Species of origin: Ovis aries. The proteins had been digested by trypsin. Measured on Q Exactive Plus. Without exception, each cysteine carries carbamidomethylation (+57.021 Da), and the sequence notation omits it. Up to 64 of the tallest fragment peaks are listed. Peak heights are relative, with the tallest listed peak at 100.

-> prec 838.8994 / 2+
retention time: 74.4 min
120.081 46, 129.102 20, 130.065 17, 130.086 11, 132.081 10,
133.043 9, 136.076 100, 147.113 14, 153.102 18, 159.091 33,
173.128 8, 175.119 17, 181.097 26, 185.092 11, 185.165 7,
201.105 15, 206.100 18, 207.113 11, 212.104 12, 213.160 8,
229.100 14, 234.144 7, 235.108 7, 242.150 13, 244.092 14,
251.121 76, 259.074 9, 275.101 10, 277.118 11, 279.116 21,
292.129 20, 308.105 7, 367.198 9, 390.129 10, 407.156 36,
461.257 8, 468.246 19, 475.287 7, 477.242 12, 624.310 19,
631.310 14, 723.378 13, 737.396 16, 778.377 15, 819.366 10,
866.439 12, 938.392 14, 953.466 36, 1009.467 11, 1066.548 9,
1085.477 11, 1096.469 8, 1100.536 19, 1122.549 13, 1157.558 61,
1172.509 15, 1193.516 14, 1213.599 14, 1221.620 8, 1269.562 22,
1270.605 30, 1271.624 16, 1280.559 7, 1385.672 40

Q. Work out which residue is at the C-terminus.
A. R, arginine.

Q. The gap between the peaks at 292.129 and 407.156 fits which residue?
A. The peaks are 115.027 apart, matching aspartate (D) with residue mass 115.027.

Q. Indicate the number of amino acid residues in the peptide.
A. Length: 14 residues.

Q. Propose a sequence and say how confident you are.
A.
- YQDLGFSEIFTNSR: 99%

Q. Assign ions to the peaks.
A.
120.081,F immonium
136.076,Y immonium
175.119,y1
275.101,b2-NH3
292.129,b2
390.129,b3-NH3
407.156,b3
477.242,y4
624.310,y5
737.396,y6
866.439,y7
953.466,y8
1100.536,y9
1157.558,y10
1385.672,y12
Looks chimeric with: KHETCTKIGSIFGAWCSLSPNYDQDGAWK (4+), giving y1 147.113, y7 819.366, y9 1096.469, y10 1193.516, y11 1280.559